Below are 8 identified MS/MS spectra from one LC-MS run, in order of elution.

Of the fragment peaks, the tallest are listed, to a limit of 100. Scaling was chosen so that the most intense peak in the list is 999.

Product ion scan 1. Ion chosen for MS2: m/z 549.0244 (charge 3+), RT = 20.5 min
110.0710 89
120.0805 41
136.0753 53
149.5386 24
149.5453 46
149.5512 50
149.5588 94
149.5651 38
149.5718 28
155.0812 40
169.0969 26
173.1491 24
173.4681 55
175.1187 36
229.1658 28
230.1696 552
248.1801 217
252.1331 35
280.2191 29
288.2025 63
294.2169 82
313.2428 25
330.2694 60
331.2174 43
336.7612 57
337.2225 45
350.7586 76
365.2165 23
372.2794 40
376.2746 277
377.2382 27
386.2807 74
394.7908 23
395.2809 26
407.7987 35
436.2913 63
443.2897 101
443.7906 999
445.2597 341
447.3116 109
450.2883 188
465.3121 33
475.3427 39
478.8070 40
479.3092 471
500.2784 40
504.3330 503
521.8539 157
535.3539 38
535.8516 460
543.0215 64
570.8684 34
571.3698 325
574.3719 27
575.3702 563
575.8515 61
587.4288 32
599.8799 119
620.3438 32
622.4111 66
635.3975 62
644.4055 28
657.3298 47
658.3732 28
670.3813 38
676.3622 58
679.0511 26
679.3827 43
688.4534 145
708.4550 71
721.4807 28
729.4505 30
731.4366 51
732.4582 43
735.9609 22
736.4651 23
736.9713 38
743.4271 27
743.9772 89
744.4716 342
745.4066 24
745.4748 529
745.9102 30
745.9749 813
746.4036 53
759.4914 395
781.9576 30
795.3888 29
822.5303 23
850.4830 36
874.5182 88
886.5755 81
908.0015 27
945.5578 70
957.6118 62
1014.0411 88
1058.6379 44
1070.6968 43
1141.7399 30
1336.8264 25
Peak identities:
376.27 y1
447.31 y2
504.33 y3
575.37 y4
688.45 y5
759.49 y6
874.52 y7
945.56 y8
1058.64 y9
587.43 b1
294.22 b1++
350.76 b2++
386.28 b3++
886.58 b4
443.79 b4++
957.61 b5
479.31 b5++
1070.70 b6
535.85 b6++
1141.74 b7
571.37 b7++
599.88 b8++
635.40 b9++
543.02 prec-H2O+++
230.17 tag ion
Plausible peptides:
- [+229.1629]-K[+229.1629]IADALAGAK[+229.1629] (firm)
Elemental formula: C66[13C]12H136N15[15N]3O19
Calculated mass: 1644.0543 Da
Error: -1.8 ppm
Backbone bonds with an ion: 9 of 9

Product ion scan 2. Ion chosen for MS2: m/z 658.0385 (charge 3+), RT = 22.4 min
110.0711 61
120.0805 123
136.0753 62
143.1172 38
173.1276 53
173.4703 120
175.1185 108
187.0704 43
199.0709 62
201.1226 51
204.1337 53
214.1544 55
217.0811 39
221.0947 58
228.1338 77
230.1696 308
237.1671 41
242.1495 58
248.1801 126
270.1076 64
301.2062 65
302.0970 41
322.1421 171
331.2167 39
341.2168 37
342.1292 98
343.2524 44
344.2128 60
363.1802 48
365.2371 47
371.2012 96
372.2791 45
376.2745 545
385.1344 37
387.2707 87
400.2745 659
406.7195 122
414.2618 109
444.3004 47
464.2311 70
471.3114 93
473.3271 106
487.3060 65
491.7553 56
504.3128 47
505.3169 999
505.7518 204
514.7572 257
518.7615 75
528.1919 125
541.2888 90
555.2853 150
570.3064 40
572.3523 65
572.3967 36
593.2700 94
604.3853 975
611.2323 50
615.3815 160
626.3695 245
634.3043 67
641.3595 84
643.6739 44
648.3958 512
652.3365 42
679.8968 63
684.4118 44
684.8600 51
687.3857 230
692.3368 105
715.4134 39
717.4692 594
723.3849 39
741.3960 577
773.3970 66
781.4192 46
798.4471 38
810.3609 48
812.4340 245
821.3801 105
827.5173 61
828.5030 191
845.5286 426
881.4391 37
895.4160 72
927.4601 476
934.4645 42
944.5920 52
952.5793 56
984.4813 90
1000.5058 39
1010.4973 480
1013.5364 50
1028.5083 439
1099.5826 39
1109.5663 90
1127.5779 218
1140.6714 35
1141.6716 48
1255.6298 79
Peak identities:
376.27 y1
505.32 y2
604.39 y3
717.47 y4
845.53 y5
944.59 y6
301.21 b1
400.27 b2
626.37 b4
741.40 b5
812.43 b6
927.46 b7
1028.51 b8
1127.58 b9
1255.63 b10
487.31 y2-H2O
827.52 y5-H2O
828.50 y5-NH3
414.26 y5-H2O++
723.38 b5-H2O
1010.50 b8-H2O
1109.57 b9-H2O
372.28 a2
1000.51 a8
1099.58 a9
173.13 internal TV-CO
187.07 internal DA
199.07 internal DT-H2O
201.12 internal TV
214.15 internal QL-CO
217.08 internal DT
228.13 internal VQ
242.15 internal QL
302.10 internal DAD
341.22 internal VQL
342.13 internal PED
528.19 internal PEDAD
230.17 tag ion
Plausible peptides:
- [+229.1629]-AVPEDADTVQLVEK[+229.1629] (firm)
Elemental formula: C81[13C]8H148N18[15N]2O29
Calculated mass: 1971.0930 Da
Error: +0.3 ppm
Backbone bonds with an ion: 12 of 13

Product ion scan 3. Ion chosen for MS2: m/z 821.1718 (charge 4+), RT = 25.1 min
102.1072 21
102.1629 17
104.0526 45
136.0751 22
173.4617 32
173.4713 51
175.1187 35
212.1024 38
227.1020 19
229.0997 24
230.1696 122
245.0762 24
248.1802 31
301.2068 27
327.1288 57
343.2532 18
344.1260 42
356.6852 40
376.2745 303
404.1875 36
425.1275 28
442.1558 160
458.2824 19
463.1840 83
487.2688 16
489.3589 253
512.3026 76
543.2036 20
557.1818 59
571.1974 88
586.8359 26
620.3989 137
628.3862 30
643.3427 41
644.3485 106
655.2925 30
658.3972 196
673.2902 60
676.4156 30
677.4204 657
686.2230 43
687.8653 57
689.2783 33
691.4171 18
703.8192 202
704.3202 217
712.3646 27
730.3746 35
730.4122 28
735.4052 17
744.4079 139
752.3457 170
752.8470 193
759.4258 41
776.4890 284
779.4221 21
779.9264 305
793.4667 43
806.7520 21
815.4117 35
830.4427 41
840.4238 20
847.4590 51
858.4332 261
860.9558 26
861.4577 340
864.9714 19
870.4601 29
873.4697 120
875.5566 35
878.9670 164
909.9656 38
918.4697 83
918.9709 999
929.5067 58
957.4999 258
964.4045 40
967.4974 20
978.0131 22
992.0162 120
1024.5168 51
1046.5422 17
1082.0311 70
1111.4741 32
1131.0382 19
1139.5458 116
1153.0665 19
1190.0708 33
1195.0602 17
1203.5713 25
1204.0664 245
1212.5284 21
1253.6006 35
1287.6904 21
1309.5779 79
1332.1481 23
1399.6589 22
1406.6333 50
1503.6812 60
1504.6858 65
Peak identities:
376.27 y1
489.36 y2
620.40 y3
677.42 y4
776.49 y5
875.56 y6
487.27 b2
815.41 b5
586.84 b6++
1287.69 b7
644.35 b7++
687.87 b8++
744.41 b9++
779.93 b10++
861.46 b11++
918.97 b12++
967.50 b13++
1024.52 b14++
1082.03 b15++
1139.55 b16++
1204.07 b17++
1253.60 b18++
735.41 b9-H2O++
909.97 b12-H2O++
1131.04 b16-NH3++
1195.06 b17-H2O++
212.10 internal PN
245.08 internal DE
327.13 internal DPN
442.16 internal DPND
571.20 internal PNDDE
104.05 imm M
136.08 imm Y
230.17 tag ion
Plausible peptides:
- [+229.1629]-EQQAEK[+229.1629]DSLAYDPNDDEVVGMIK[+229.1629] (firm)
Elemental formula: C133[13C]12H232N31[15N]3O49S
Calculated mass: 3280.6742 Da
Error: -4.9 ppm
Backbone bonds with an ion: 19 of 22
Likely also present: [+229.1629]-APNMSQVPPPTFGSFPGDNDR, charge 3, m/z 820.73; its peaks: y1 175.12, y3 404.19, b3 512.30, b4 643.34, y6 673.29, b5 730.37, b6 858.43, b7 957.50, y9 964.40, y10 1111.47, y11 1212.53, y12 1309.58, y13 1406.63, y14 1503.68

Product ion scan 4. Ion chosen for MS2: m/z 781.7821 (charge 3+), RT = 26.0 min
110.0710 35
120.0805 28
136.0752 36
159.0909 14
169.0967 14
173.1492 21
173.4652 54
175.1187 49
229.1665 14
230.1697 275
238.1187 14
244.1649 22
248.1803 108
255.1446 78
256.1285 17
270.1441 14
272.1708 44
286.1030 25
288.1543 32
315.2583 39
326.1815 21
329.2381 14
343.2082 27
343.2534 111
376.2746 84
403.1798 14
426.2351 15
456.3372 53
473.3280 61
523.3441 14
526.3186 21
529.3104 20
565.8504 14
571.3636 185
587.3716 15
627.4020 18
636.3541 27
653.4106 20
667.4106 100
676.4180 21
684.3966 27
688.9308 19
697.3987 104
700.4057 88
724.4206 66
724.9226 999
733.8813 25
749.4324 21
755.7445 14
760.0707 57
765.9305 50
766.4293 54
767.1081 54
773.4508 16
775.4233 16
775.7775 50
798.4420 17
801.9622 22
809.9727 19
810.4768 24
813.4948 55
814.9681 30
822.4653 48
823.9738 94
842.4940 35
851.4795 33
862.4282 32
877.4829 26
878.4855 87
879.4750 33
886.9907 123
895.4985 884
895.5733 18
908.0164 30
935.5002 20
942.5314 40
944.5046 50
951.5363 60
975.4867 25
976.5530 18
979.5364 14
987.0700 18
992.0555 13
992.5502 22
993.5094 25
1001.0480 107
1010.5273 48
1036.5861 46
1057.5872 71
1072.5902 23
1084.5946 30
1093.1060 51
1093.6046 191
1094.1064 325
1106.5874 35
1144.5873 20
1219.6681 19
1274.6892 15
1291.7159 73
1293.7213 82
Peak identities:
175.12 y1
272.17 y2
343.21 y3
529.31 y5
697.40 y7
798.44 y8
895.50 y9
1010.53 y10
684.40 y11++
765.93 y12++
822.47 y13++
886.99 y14++
944.50 y15++
1001.05 y16++
343.25 b1
456.34 b2
571.36 b3
700.41 b4
813.49 b5
976.55 b6
667.41 b7++
724.92 b8++
773.45 b9++
823.97 b10++
908.02 b12++
951.54 b13++
1036.59 b15++
255.14 y2-NH3
326.18 y3-NH3
877.48 y9-H2O
993.51 y10-NH3
935.50 y15-H2O++
814.97 b10-H2O++
942.53 b13-H2O++
992.06 b14-H2O++
992.55 b14-NH3++
315.26 a1
775.78 prec-H2O+++
169.10 internal PA
238.12 internal PAS-H2O
256.13 internal PAS
270.14 internal TPA
426.24 internal PASVA
636.35 internal YK[+229.1629]D
136.08 imm Y
230.17 tag ion
766.43 y12++ M+1
Plausible peptides:
- [+229.1629]-LLDEIYK[+229.1629]DPTPASVAPR (firm)
Elemental formula: C101[13C]8H177N23[15N]2O31
Calculated mass: 2342.3251 Da
Error: -0.3 ppm
Backbone bonds with an ion: 15 of 16

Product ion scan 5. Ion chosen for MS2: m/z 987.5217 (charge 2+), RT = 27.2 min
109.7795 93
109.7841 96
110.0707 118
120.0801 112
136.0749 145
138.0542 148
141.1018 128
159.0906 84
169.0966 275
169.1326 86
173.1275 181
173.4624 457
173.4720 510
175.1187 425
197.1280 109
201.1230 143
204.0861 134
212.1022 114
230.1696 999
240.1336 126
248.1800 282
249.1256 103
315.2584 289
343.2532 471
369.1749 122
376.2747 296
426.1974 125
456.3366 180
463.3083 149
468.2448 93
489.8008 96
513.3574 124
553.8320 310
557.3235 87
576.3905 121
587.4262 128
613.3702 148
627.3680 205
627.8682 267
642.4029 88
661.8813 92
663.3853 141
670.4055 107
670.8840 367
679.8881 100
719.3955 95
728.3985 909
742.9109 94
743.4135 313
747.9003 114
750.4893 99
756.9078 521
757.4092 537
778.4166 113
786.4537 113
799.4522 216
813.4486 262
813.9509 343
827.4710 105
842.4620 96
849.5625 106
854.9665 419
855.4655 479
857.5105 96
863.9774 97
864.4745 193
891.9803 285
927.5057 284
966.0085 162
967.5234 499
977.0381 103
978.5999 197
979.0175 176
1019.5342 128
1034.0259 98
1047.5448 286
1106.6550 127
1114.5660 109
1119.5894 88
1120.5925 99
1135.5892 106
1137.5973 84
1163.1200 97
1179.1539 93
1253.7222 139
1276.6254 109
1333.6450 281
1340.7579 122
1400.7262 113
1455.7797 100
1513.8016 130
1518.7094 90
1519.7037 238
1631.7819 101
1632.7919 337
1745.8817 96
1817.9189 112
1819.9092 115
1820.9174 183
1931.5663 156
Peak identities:
175.12 y1
1518.71 y14
1631.78 y15
343.25 b1
456.34 b2
513.36 b3
642.40 b4
786.45 b6
1137.60 b9
1119.59 b9-H2O
315.26 a1
136.07 imm Y
230.17 tag ion
1120.59 b9-H2O M+1
Plausible peptides:
- [+229.1629]-ILGEGSYSTVYLATDR (good)
Elemental formula: C85[13C]4H141N20[15N]O29
Calculated mass: 1973.0309 Da
Error: -1.0 ppm
Backbone bonds with an ion: 7 of 15

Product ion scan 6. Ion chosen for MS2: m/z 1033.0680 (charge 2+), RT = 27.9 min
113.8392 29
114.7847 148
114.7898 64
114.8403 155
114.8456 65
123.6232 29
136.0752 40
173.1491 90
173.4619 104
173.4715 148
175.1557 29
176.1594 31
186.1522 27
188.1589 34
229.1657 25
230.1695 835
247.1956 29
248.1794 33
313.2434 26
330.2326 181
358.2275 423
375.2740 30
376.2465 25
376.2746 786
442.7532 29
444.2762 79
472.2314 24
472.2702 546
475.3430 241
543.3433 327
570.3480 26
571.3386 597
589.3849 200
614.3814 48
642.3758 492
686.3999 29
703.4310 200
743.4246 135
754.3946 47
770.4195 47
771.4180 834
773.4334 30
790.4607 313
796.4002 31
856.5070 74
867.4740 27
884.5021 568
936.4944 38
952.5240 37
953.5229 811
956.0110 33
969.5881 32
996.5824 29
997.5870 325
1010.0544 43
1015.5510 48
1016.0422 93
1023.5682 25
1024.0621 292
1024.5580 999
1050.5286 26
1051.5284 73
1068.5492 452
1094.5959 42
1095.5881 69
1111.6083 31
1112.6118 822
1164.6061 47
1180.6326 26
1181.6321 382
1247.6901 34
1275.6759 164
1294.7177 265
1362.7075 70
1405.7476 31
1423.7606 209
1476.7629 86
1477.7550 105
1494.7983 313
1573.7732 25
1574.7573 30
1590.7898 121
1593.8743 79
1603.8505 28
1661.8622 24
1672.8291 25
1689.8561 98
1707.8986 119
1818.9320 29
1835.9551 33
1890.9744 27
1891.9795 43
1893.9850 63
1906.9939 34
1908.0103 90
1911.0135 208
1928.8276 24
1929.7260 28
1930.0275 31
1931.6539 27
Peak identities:
376.27 y1
475.34 y2
589.38 y3
703.43 y4
790.46 y5
953.52 y6
1068.55 y7
1181.63 y8
1294.72 y9
1423.76 y10
1494.80 y11
1593.87 y12
1707.90 y13
358.23 b1
472.27 b2
571.34 b3
642.38 b4
771.42 b5
884.50 b6
997.59 b7
1112.61 b8
1275.68 b9
1362.71 b10
1590.79 b12
1689.86 b13
686.40 y4-NH3
773.43 y5-NH3
936.49 y6-NH3
1051.53 y7-NH3
1164.61 y8-NH3
1405.75 y10-H2O
754.39 b5-NH3
867.47 b6-NH3
1094.60 b8-H2O
1095.59 b8-NH3
1573.77 b12-NH3
1672.83 b13-NH3
330.23 a1
444.28 a2
543.34 a3
614.38 a4
743.42 a5
856.51 a6
969.59 a7
1661.86 a13
1024.06 prec-H2O++
1024.56 prec-NH3++
136.08 imm Y
230.17 tag ion
Plausible peptides:
- [+229.1629]-QNVAELLDYSNNVK[+229.1629] (firm)
Elemental formula: C85[13C]8H151N21[15N]2O29
Calculated mass: 2064.1257 Da
Error: -2.1 ppm
Backbone bonds with an ion: 13 of 13

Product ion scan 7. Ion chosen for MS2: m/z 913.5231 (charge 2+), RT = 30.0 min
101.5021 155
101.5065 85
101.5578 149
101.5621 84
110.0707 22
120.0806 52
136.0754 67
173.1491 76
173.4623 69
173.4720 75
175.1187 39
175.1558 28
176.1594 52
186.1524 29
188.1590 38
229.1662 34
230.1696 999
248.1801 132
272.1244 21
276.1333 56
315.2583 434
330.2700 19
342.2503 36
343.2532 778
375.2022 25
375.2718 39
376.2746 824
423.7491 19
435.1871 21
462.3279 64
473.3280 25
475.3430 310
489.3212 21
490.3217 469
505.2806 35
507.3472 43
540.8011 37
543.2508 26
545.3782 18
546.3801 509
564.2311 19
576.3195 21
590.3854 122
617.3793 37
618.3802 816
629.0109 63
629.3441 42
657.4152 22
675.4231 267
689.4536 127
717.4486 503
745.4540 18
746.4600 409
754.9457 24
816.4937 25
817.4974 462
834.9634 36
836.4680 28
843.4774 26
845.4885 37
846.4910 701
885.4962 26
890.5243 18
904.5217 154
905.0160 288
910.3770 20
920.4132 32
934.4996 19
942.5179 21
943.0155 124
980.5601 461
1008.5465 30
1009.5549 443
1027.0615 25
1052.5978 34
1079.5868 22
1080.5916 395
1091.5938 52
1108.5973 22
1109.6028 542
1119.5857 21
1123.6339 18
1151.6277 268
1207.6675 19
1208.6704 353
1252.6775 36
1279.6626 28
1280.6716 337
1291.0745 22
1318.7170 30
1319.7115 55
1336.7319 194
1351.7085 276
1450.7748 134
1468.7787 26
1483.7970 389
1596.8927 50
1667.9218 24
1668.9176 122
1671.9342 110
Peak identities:
376.27 y1
475.34 y2
546.38 y3
675.42 y4
746.46 y5
817.50 y6
980.56 y7
1109.60 y8
1208.67 y9
1336.73 y10
1483.80 y11
343.25 b1
490.32 b2
618.38 b3
717.45 b4
846.49 b5
1009.55 b6
1080.59 b7
1151.63 b8
1280.67 b9
1351.71 b10
1450.77 b11
657.42 y4-H2O
1091.59 y8-H2O
1318.72 y10-H2O
1319.71 y10-NH3
315.26 a1
462.33 a2
590.39 a3
689.45 a4
1052.60 a7
1123.63 a8
1252.68 a9
904.52 prec-H2O++
905.02 prec-NH3++
272.12 internal AAE
276.13 internal FQ
375.20 internal FQV
435.19 internal EYAA
120.08 imm F
136.08 imm Y
230.17 tag ion
Plausible peptides:
- [+229.1629]-IFQVEYAAEAVK[+229.1629] (firm)
Elemental formula: C80[13C]8H138N16[15N]2O23
Calculated mass: 1825.0391 Da
Error: -4.1 ppm
Backbone bonds with an ion: 11 of 11

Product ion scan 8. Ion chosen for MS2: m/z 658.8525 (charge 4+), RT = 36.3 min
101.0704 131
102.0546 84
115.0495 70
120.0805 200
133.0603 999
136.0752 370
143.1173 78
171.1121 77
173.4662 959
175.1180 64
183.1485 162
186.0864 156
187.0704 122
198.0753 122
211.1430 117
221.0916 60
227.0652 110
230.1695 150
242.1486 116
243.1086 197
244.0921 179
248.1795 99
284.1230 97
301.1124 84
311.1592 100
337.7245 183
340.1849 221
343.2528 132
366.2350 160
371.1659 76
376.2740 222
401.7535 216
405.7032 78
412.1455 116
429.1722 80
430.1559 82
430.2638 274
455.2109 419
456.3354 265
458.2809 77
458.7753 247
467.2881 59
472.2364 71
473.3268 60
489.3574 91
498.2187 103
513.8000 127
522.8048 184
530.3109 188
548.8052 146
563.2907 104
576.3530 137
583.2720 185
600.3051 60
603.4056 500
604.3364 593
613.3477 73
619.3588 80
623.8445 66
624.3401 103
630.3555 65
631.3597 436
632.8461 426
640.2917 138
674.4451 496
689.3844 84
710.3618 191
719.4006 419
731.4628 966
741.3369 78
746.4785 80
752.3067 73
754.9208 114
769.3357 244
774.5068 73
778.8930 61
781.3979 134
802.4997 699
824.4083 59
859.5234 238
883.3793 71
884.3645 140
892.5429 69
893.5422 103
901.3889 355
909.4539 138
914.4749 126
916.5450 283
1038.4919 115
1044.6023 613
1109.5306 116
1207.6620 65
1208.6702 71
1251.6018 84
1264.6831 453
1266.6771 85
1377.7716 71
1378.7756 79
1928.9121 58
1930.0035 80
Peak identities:
133.06 y1
901.39 y8
343.25 b1
456.34 b2
603.41 b3
674.45 b4
731.46 b5
802.50 b6
859.52 b7
916.55 b8
1044.60 b9
1207.66 b10
1264.68 b11
1377.77 b12
115.05 y1-H2O
244.09 y2-H2O
301.11 y3-H2O
429.17 y4-H2O
430.16 y4-NH3
883.38 y8-H2O
884.36 y8-NH3
774.51 a6
186.09 internal GAG
242.15 internal LGA
243.11 internal GGQ
340.18 internal PLE
455.21 internal PLED
583.27 internal PLEDQ
640.29 internal PLEDQG
101.07 imm Q
102.05 imm E
120.08 imm F
136.08 imm Y
230.17 tag ion
1208.67 b10 M+1
1378.78 b12 M+1
Plausible peptides:
- [+229.1629]-IIFAGAGGQYGILGALPLEDQGEN (firm)
Elemental formula: C116[13C]4H187N28[15N]O37
Calculated mass: 2631.3747 Da
Error: +2.3 ppm
Backbone bonds with an ion: 14 of 23

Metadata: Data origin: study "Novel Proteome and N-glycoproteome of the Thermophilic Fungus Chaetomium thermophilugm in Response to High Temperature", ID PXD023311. The sample was obtained from Thermochaetoides thermophila. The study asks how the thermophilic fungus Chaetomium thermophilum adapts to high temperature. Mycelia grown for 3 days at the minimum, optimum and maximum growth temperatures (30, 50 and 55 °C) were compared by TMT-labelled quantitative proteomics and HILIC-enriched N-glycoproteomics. The sample: strain: CGMCC 3.17990; material: mycelium; medium: CCM medium; time: 3 days growth; temperature: 30, 50 and 55 °C mixed in one TMT set; fraction: 5. Enzyme: trypsin. MS2 spectra: HCD, acquired on Q Exactive Plus.